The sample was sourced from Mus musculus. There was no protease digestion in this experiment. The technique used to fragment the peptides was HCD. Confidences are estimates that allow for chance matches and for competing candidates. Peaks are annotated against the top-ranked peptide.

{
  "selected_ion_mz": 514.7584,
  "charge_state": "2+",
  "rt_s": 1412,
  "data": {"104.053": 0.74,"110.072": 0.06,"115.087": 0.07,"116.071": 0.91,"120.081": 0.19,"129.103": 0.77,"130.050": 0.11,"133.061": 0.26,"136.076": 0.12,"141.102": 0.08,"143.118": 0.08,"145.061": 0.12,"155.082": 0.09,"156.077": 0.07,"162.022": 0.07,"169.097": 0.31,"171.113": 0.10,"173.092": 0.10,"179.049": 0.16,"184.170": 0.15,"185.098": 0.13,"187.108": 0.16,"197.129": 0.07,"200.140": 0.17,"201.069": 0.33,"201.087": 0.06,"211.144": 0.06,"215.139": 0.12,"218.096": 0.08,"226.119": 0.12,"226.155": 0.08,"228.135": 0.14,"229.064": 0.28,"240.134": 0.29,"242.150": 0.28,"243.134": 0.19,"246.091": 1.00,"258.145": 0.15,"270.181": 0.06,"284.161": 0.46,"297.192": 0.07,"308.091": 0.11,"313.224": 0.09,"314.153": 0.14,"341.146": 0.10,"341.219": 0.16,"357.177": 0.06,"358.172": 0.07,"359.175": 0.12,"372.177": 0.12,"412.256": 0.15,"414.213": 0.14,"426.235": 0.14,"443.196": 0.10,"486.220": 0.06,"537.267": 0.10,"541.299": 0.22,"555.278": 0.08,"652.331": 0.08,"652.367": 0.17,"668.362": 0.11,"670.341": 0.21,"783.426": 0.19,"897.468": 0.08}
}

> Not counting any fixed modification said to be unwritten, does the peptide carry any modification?
None to report.

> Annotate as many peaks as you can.
116.071 is y1, 187.108 is y2, 284.161 is y3, 412.256 is y4, 541.299 is y5, 670.341 is y6, 783.426 is y7, 897.468 is y8, 246.091 is b2, 359.175 is b3, 169.097 is y2-18, 652.331 is y6-18, 229.064 is b2-17, 218.096 is a2, 200.140 is int NL-28, 215.139 is int LE-28, 226.155 is int KP, 228.135 is int NL, 240.134 is int EK-18, 243.134 is int LE, 258.145 is int EK, 297.192 is int KPA, 357.177 is int NLE, 372.177 is int LEE, 426.235 is int EKPA, 486.220 is int NLEE, 104.053 is Imm-M

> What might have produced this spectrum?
{"MNLEEKPAP": "confident, 99%"}

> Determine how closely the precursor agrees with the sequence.
The m/z calculates to 514.7577, so the error is +1.4 ppm.

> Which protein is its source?
Apolipoprotein A-II (Apoa2, P09813), residues 91 to 99.

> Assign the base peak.
Assignment for m/z 246.091: b2, i.e. the first 2 residues (MN), charge 1+.